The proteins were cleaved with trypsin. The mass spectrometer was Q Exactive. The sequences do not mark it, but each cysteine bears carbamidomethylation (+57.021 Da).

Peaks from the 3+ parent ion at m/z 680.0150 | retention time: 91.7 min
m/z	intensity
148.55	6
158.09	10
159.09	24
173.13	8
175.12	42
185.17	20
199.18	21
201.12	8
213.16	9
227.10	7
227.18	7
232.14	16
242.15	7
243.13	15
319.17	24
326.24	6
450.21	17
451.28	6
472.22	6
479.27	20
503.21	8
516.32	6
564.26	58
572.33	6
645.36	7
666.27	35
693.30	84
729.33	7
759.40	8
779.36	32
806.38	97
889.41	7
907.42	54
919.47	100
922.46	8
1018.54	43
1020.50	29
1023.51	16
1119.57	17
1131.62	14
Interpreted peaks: 158.09 [y1-NH3] | 175.12 [y1] | 185.17 [int IV-CO] | 199.18 [int IL-CO] | 213.16 [int IV] | 227.18 [int IL] | 232.14 [y2] | 242.15 [int LQ] | 243.13 [int LE] | 319.17 [y3] | 326.24 [int IVI] | 450.21 [y4] | 503.21 [b5] | 564.26 [y5] | 666.27 [b6] | 693.30 [y6] | 779.36 [b7] | 806.38 [y7] | 889.41 [b8-H2O] | 907.42 [b8] | 919.47 [y8] | 1018.54 [y9] | 1020.50 [b9] | 1119.57 [b10] | 1131.62 [y10]
Best hit: DSKGDYLQIVILENMSGR
P(correct): 99%
Other possibilities: none close
Modified residues: none | Theoretical neutral mass: 2037.0201 Da | Bond coverage: 13 of 17 | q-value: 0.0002 | Neutral mass: 2037.023 Da | Residues the ladder does not order: D1-D5